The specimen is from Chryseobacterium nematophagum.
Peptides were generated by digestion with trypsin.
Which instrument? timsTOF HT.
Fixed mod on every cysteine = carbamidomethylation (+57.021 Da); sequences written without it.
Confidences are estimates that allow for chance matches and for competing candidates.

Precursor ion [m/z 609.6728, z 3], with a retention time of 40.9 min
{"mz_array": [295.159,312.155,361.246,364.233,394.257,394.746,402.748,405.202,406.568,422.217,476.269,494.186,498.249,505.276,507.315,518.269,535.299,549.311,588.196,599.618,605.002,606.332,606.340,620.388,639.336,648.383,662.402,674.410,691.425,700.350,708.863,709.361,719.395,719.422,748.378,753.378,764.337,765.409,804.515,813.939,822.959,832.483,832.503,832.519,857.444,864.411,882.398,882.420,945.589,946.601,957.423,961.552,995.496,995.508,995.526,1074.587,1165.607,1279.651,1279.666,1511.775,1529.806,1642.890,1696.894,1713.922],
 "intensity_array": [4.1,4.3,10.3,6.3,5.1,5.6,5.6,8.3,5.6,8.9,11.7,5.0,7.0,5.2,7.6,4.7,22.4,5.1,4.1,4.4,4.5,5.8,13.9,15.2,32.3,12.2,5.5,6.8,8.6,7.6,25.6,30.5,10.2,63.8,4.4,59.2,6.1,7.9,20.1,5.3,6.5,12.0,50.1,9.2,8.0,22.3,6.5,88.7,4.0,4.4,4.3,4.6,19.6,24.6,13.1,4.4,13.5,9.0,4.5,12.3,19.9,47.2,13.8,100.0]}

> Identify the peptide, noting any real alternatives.
IAIIHNGIIENYDTIK
ID confidence: 0.99

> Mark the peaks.
| m/z | ion |
|---|---|
| 361.246 | y3 |
| 364.233 | int. IIH |
| 422.217 | int. IHNG |
| 476.269 | y4 |
| 494.186 | int. NYDT |
| 498.249 | y8^2 |
| 639.336 | y5 |
| 662.402 | b6 |
| 691.425 | a7 |
| 700.350 | y12-NH3^2 |
| 708.863 | y12^2 |
| 709.361 | y12^2 isotope |
| 719.422 | b7 |
| 753.378 | y6 |
| 765.409 | y13^2 |
| 804.515 | a8 |
| 832.503 | b8 |
| 864.411 | y7-H2O |
| 882.420 | y7 |
| 945.589 | b9 |
| 995.508 | y8 |
| 1165.607 | y10 |
| 1279.651 | y11 |
| 1511.775 | y13-H2O |
| 1529.806 | y13 |
| 1642.890 | y14 |
| 1696.894 | y15-NH3 |
| 1713.922 | y15 |

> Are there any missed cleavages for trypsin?
Missed cleavages: none.

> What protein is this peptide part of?
Glutamine--fructose-6-phosphate aminotransferase [isomerizing] (glmS, A0A3M7TI62), residues 96 to 111.

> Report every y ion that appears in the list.
y3, y4, y5, y6, y7, y8, y10, y11, y12, y13, y14 and y15.

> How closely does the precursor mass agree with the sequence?
Calculated m/z 609.6719 implies an error of +1.5 ppm.